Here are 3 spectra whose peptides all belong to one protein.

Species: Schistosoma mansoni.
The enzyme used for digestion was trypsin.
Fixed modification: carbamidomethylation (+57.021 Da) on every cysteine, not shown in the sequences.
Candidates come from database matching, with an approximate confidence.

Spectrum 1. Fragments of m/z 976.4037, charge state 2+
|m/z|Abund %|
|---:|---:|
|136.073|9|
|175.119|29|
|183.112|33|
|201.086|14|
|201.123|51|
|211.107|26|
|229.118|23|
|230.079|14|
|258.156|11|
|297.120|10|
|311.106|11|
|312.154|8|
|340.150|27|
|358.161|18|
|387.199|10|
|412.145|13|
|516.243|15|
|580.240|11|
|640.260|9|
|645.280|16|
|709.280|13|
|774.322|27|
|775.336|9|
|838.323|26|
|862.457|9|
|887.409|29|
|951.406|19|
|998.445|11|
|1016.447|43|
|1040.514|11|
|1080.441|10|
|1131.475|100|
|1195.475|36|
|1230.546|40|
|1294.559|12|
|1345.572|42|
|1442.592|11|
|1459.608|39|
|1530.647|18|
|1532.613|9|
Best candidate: EVEANDVDEIEEEEM(+15.99)R
Confidence: 0.99
Not ruled out: none found
Peak labels:
mz,ion
175.119,y1
580.240,y4
709.280,y5
838.323,y6
951.406,y7
1080.441,y8
1195.475,y9
229.118,b2
358.161,b3
258.156,y2-CH4SO
387.199,y3-CH4SO
516.243,y4-CH4SO
645.280,y5-CH4SO
774.322,y6-CH4SO
887.409,y7-CH4SO
1016.447,y8-CH4SO
1131.475,y9-CH4SO
1230.546,y10-CH4SO
1345.572,y11-CH4SO
1459.608,y12-CH4SO
1530.647,y13-CH4SO
211.107,b2-H2O
340.150,b3-H2O
640.260,b6-H2O
201.123,a2

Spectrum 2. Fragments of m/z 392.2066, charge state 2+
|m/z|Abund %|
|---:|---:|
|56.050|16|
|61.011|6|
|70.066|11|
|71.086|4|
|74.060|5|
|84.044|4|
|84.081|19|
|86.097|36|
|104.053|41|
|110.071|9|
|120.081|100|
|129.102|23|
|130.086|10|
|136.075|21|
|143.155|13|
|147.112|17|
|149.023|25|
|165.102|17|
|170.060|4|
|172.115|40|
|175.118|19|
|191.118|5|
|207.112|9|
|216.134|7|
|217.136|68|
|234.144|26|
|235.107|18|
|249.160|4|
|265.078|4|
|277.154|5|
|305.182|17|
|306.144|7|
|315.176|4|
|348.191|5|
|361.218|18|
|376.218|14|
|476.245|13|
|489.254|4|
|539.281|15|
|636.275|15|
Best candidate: MIYAASK
Confidence: 0.99
Not ruled out: none found
Peak labels:
mz,ion
147.112,y1
234.144,y2
305.182,y3
376.218,y4
539.281,y5
129.102,y1-H2O
130.086,y1-NH3
216.134,y2-H2O
217.136,a2
306.144,int. YAA
348.191,int. IYA
84.081,K-NH3 immonium
86.097,L/I immonium
104.053,M immonium
136.075,Y immonium

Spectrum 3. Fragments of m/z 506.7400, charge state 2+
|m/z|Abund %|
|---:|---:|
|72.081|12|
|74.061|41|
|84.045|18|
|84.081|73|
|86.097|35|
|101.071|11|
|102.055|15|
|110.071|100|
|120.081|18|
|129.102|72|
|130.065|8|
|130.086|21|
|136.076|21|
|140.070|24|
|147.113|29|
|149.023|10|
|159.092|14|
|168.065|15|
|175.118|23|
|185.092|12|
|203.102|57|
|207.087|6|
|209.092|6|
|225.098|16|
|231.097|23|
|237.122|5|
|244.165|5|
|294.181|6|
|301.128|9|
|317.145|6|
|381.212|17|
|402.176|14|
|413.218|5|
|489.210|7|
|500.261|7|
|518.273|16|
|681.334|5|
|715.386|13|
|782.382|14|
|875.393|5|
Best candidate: TETYHSFK
Confidence: 0.99
Not ruled out: none found
Peak labels:
mz,ion
147.113,y1
294.181,y2
381.212,y3
518.273,y4
681.334,y5
782.382,y6
231.097,b2
129.102,y1-H2O
130.086,y1-NH3
500.261,y4-H2O
74.061,a1
203.102,a2
207.087,int. HS-H2O
225.098,int. HS
301.128,int. YH
402.176,int. TYH
489.210,int. TYHS
84.045,E-H2O immonium
84.081,K-NH3 immonium
102.055,E immonium
110.071,H immonium
120.081,F immonium
136.076,Y immonium

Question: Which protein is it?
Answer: Cofilin, actophorin, putative (G4LX89).

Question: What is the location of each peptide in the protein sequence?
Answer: TETYHSFK (46-53), MIYAASK (97-103), EVEANDVDEIEEEEMR (116-131).

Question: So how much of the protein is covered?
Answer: Coverage = 31/135 residues = 23%.